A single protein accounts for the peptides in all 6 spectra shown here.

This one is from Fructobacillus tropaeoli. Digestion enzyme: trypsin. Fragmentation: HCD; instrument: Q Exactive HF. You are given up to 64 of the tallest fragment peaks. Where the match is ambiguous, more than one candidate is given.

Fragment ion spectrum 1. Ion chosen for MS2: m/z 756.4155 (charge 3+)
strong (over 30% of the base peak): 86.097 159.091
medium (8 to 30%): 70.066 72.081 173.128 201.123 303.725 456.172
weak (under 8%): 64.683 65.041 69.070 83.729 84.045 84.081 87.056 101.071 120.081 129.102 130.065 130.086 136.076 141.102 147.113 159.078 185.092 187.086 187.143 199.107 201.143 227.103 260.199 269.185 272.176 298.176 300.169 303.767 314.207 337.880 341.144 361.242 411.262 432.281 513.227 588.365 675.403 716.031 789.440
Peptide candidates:
1. SLIPENDPSLLWINSGVATLK (99%)
Matched peaks: 147.113 [y1+], 260.199 [y2+], 361.242 [y3+], 432.281 [y4+], 588.365 [y6+], 675.403 [y7+], 789.440 [y8+], 201.123 [b2+], 314.207 [b3+], 411.262 [b4+], 129.102 [y1-H2O+], 130.086 [y1-NH3+], 173.128 [a2+], 185.092 [int PS], 199.107 [int PE-CO], 227.103 [int PE], 272.176 [int LW-CO], 298.176 [int PSL], 300.169 [int LW], 341.144 [int PEN], 456.172 [int PEND], 70.066 [immonium P], 72.081 [immonium V], 84.045 [immonium E-H2O], 84.081 [immonium K-NH3], 86.097 [immonium L/I], 87.056 [immonium N], 159.091 [immonium W]

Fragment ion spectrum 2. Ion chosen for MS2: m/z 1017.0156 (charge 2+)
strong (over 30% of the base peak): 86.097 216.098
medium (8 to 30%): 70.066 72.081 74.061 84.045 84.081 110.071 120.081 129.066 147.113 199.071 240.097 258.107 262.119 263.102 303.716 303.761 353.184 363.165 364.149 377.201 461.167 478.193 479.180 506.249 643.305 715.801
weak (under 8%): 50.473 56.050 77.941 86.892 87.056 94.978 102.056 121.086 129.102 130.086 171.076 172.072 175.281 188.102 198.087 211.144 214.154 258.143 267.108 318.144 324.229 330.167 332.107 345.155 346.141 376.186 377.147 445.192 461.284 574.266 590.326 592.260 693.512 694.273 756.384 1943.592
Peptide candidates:
1. TNFDTDLFLPIIHETEK (99%)
Matched peaks: 147.113 [y1+], 377.201 [y3+], 506.249 [y4+], 643.305 [y5+], 756.384 [y6+], 216.098 [b2+], 363.165 [b3+], 478.193 [b4+], 694.273 [b6+], 129.102 [y1-H2O+], 130.086 [y1-NH3+], 258.143 [y2-H2O+], 198.087 [b2-H2O+], 199.071 [b2-NH3+], 345.155 [b3-H2O+], 346.141 [b3-NH3+], 461.167 [b4-NH3+], 74.061 [a1+], 188.102 [a2+], 211.144 [int LP], 262.119 [int NF], 263.102 [int FD], 267.108 [int HE], 324.229 [int LPI], 330.167 [int TDL], 332.107 [int DTD], 364.149 [int FDT], 376.186 [int DLF], 377.147 [int NFD], 445.192 [int DTDL], 461.284 [int PIIH], 479.180 [int FDTD], 590.326 [int PIIHE], 70.066 [immonium P], 84.045 [immonium E-H2O], 84.081 [immonium K-NH3], 86.097 [immonium L/I], 87.056 [immonium N], 102.056 [immonium E], 110.071 [immonium H], 120.081 [immonium F], 121.086 [immonium F 13C]

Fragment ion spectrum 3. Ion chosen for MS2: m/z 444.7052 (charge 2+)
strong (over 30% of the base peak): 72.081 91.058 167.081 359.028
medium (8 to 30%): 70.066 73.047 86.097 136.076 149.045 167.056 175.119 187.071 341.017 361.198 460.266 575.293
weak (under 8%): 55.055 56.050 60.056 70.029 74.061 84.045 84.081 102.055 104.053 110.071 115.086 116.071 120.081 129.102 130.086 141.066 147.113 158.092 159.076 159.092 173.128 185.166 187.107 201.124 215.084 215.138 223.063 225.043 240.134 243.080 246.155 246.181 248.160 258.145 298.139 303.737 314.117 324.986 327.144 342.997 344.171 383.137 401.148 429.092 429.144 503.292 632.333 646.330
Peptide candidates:
1. (pyro)-QMADVWR (99%)
Matched peaks: 175.119 [y1+], 361.198 [y2+], 460.266 [y3+], 575.293 [y4+], 646.330 [y5+], 243.080 [b2+], 314.117 [b3+], 429.144 [b4+], 158.092 [y1-NH3+], 344.171 [y2-NH3+], 84.045 [a1+], 215.084 [a2+], 401.148 [a4+], 72.081 [immonium V], 104.053 [immonium M], 159.092 [immonium W]

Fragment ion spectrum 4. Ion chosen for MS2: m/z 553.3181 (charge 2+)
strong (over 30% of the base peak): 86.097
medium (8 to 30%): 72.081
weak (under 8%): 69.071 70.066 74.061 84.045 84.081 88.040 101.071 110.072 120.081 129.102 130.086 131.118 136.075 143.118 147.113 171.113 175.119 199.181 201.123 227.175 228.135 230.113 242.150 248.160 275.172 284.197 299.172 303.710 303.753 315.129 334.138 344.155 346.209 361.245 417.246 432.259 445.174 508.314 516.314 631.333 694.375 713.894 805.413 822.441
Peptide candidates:
1. LGIQGEFLTK (99%)
Matched peaks: 147.113 [y1+], 248.160 [y2+], 361.245 [y3+], 508.314 [y4+], 694.375 [y6+], 822.441 [y7+], 171.113 [b2+], 284.197 [b3+], 129.102 [y1-H2O+], 130.086 [y1-NH3+], 805.413 [y7-NH3+], 143.118 [a2+], 242.150 [int IQ], 299.172 [int GIQ], 315.129 [int QGE], 334.138 [int GEF], 74.061 [immonium T], 84.045 [immonium E-H2O], 84.081 [immonium K-NH3], 86.097 [immonium L/I], 101.071 [immonium Q], 120.081 [immonium F]
Probably co-isolated: IITQNIDDLDVAAGAK, charge 3, m/z 552.96; its peaks: 227.175 [b2+], 275.172 [y3+], 346.209 [y4+], 417.246 [y5+], 516.314 [y6+]

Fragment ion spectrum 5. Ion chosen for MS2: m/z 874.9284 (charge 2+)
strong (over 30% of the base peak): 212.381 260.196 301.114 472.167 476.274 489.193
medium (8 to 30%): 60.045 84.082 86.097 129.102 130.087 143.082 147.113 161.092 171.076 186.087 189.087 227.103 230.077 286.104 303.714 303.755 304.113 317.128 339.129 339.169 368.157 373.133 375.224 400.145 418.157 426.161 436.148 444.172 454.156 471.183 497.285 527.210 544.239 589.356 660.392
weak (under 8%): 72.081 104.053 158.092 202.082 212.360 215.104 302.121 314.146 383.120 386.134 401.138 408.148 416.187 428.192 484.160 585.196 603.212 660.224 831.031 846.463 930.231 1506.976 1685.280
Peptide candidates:
1. STDNAMGVQNAALTDLK (99%)
Matched peaks: 147.113 [y1+], 260.196 [y2+], 375.224 [y3+], 476.274 [y4+], 589.356 [y5+], 660.392 [y6+], 189.087 [b2+], 304.113 [b3+], 418.157 [b4+], 489.193 [b5+], 129.102 [y1-H2O+], 130.087 [y1-NH3+], 171.076 [b2-H2O+], 286.104 [b3-H2O+], 400.145 [b4-H2O+], 471.183 [b5-H2O+], 472.167 [b5-NH3+], 603.212 [b6-NH3+], 660.224 [b7-NH3+], 60.045 [a1+], 161.092 [a2+], 143.082 [int AA], 158.092 [int NA-CO], 186.087 [int NA], 202.082 [int DN-CO], 230.077 [int DN], 301.114 [int DNA], 314.146 [int QNA], 317.128 [int NAM], 72.081 [immonium V], 84.082 [immonium K-NH3], 86.097 [immonium L/I], 104.053 [immonium M]

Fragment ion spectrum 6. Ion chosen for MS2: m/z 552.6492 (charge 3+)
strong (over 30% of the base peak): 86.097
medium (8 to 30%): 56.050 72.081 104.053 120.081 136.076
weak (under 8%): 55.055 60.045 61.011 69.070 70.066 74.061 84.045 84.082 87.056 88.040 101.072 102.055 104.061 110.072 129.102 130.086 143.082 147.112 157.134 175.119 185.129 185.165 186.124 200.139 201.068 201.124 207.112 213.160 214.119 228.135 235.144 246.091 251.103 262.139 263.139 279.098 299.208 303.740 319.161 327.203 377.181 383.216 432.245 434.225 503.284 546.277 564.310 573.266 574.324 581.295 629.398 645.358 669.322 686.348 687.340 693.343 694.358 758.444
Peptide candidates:
1. DKGASNILVLAAAIGDK (99%)
Matched peaks: 147.112 [y1+], 74.061 [y1++], 262.139 [y2+], 319.161 [y3+], 432.245 [y4+], 503.284 [y5+], 574.324 [y6+], 645.358 [y7+], 758.444 [y8+], 573.266 [b6+], 686.348 [b7+], 129.102 [y1-H2O+], 130.086 [y1-NH3+], 669.322 [b7-NH3+], 88.040 [a1+], 143.082 [int AA], 157.134 [int LA-CO], 185.129 [int LA], 185.165 [int LV-CO], 186.124 [int KG], 200.139 [int NI-CO], 213.160 [int LV], 214.119 [int AAA], 228.135 [int NI], 327.203 [int LAAA], 60.045 [immonium S], 72.081 [immonium V], 84.082 [immonium K-NH3], 86.097 [immonium L/I], 87.056 [immonium N]

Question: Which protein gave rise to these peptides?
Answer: Alanine--tRNA ligase (alaS, A0ABM9MYZ5).

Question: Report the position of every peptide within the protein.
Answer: SLIPENDPSLLWINSGVATLK (29-49), TNFDTDLFLPIIHETEK (248-264), LGIQGEFLTK (326-335), STDNAMGVQNAALTDLK (446-462), QMADVWR (806-812), DKGASNILVLAAAIGDK (813-829).

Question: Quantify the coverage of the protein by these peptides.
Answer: 89 of the 893 residues, or 10%.